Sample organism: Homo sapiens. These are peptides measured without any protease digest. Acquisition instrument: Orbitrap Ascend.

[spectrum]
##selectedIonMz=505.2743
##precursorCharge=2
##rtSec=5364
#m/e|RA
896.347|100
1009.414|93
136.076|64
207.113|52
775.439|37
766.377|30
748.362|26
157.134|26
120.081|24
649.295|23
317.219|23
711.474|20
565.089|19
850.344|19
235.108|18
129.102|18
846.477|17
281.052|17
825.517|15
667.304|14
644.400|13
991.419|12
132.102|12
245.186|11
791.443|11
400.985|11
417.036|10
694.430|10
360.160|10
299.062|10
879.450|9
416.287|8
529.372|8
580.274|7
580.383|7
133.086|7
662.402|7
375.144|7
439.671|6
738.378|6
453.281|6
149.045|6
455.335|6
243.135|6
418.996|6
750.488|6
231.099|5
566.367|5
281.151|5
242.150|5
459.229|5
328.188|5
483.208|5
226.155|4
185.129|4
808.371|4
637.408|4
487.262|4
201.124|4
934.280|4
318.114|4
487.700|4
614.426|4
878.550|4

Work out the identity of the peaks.
132.10 is y1, 317.22 is y3, 416.29 is y4, 529.37 is y5, 644.40 is y6, 775.44 is y7, 846.48 is y8, 235.11 is b2, 207.11 is a2, 318.11 is int. AMD, 328.19 is int. DIV, 360.16 is int. MDI, 459.23 is int. MDIV, 136.08 is immonium Y

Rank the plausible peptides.
YAMDIVKGL (prob. 99%)

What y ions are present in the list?
y1, y3, y4, y5, y6, y7 and y8.

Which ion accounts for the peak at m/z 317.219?
m/z 317.219 is assigned as y3, that is, the last 3 residues (KGL), charge 1+.